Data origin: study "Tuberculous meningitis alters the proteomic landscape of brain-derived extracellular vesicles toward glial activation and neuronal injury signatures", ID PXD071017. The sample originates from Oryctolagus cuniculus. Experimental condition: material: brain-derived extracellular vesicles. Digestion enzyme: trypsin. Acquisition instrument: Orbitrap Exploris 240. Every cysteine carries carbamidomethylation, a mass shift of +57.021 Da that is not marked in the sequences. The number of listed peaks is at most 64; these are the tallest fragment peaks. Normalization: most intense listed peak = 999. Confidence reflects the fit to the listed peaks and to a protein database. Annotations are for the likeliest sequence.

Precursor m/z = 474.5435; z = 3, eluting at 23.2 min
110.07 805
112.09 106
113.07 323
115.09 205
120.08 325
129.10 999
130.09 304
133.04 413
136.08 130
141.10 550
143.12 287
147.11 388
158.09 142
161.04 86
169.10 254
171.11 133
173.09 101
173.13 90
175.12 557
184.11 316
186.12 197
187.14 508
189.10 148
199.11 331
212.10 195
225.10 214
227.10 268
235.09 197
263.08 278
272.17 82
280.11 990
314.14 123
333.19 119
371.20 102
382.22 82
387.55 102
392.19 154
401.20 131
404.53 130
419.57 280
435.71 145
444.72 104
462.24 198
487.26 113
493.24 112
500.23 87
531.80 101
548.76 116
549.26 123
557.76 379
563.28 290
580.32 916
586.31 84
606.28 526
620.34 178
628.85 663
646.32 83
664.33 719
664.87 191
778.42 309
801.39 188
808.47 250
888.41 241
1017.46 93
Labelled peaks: 110.07 imm H; 112.09 imm R-NH3; 120.08 imm F; 133.04 a1; 158.09 y1-NH3; 175.12 y1; 280.11 a2; 314.14 PES internal; 333.19 y3; 392.19 y7-H2O^2; 401.20 y7^2; 435.71 y8-H2O^2; 444.72 y8^2; 462.24 y4; 500.23 y9-H2O^2; 548.76 y10-H2O^2; 549.26 y10-H2O^2 iso1; 557.76 y10^2; 563.28 y5; 646.32 y6-H2O; 664.33 y6; 801.39 y7; 888.41 y8; 1017.46 y9
Peptide candidates:
1. CFPESHTTEASR (0.99)
PTMs: only the fixed ones; Molecular formula: C58H88N18O22S; Theoretical neutral mass: 1420.6041 Da; Intensity explained: 38%; Backbone bonds with an ion: 9 of 11; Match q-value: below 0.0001; From protein: Bleomycin hydrolase (BLMH, P13019); Residues: 144-155; Taxon: Oryctolagus cuniculus; Residues whose order the peaks leave open: C1-F2, A10-S11